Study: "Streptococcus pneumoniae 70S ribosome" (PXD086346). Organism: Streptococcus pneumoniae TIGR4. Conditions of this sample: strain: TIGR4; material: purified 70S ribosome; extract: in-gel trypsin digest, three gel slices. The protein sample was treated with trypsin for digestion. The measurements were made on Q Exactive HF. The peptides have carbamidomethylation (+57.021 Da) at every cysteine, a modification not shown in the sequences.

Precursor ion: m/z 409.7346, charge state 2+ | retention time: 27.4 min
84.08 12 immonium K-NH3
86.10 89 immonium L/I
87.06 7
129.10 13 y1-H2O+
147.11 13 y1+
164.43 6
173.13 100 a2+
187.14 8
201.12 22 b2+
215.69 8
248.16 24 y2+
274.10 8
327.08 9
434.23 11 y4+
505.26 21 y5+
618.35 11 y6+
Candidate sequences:
* SLIAGETK (confidence 0.99)
Modified residues: none; Molecular formula: C35H63N9O13; Calculated monoisotopic mass: 817.4545 Da; Precursor mass error: +0.1 ppm; Share of listed intensity explained: 87%; Bonds covered: 5 of 7; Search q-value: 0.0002; Protein's organism: Streptococcus pneumoniae; Stretches of unproven order: S1-L2, G5-E6